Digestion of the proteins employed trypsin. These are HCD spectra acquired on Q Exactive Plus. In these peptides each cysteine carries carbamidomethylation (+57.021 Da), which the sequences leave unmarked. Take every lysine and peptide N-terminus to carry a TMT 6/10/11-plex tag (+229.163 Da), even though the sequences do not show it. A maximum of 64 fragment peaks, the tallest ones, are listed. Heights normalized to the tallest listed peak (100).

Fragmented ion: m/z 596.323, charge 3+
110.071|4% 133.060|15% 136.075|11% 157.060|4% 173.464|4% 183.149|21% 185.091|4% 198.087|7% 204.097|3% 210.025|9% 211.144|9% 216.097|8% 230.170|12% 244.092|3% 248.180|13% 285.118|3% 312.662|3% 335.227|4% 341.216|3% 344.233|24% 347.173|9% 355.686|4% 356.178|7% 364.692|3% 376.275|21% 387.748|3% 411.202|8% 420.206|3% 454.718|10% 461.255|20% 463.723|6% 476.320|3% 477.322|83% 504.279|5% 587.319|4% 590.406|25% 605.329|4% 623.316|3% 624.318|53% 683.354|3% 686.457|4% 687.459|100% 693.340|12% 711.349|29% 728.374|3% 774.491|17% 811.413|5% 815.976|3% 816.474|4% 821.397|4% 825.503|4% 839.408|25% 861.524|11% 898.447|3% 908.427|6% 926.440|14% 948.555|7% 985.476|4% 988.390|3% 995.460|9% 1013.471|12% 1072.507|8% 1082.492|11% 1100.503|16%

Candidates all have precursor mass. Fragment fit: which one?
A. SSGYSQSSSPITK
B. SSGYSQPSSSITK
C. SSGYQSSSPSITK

Choose A, SSGYSQSSSPITK.

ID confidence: 0.99
Peak annotations: 136.075 (Imm-Y) | 183.149 (internal-PI-CO) | 185.091 (internal-SP) | 198.087 (internal-SQ-H2O) | 211.144 (internal-PI) | 216.097 (internal-SQ) | 230.170 (whole tag) | 335.227 (y4-H2O(2+)) | 344.233 (y4(2+)) | 376.275 (y1) | 387.748 (y5(2+)) | 461.255 (b3) | 477.322 (y2) | 590.406 (y3) | 624.318 (b4) | 683.354 (a5) | 687.459 (y4) | 693.340 (b5-H2O) | 711.349 (b5) | 774.491 (y5) | 811.413 (a6) | 821.397 (b6-H2O) | 839.408 (b6) | 861.524 (y6) | 898.447 (a7) | 908.427 (b7-H2O) | 926.440 (b7) | 948.555 (y7) | 985.476 (a8) | 995.460 (b8-H2O) | 1013.471 (b8) | 1072.507 (a9) | 1082.492 (b9-H2O) | 1100.503 (b9)